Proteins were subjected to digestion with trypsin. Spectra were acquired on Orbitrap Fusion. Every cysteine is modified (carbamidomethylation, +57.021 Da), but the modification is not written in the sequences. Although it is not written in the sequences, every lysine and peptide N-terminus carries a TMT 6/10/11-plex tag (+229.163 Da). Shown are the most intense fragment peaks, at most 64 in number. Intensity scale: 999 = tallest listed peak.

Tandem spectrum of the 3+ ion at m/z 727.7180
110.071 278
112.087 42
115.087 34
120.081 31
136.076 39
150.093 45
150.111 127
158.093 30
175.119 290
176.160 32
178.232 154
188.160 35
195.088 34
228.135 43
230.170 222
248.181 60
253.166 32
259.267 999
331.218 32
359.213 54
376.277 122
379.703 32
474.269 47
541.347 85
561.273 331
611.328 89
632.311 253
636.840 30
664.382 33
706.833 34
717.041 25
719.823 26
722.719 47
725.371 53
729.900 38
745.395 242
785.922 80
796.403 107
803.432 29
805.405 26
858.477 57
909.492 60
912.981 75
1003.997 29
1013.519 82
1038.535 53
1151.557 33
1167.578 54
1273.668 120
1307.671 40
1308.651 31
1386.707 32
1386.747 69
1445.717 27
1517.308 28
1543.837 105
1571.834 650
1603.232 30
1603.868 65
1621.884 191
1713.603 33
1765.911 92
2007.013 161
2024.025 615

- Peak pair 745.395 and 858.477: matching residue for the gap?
  Taking the difference yields 113.082, in agreement with leucine or isoleucine (L/I), residue mass 113.084.

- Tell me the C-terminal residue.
  R = arginine.

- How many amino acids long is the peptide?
  17 residues in total.

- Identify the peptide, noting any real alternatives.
  1. ESDAILREEIANHGLER, secure

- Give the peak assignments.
  immonium H = 110.071, immonium R-NH3 = 112.087, y(1)-NH3 = 158.093, y(1) = 175.119, tag ion = 230.170, a(1) = 331.218, b(1) = 359.213, y(4) = 474.269, b(3) = 561.273, y(5) = 611.328, b(4) = 632.311, b(9)++ = 636.840, y(6) = 725.371, b(5) = 745.395, b(12)++ = 785.922, y(7) = 796.403, b(6) = 858.477, y(8) = 909.492, y(9) = 1038.535, y(10) = 1167.578, y(14)-NH3 = 1603.868

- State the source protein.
  GMP synthase [glutamine-hydrolyzing] (guaA, P29727), residues 414 to 430.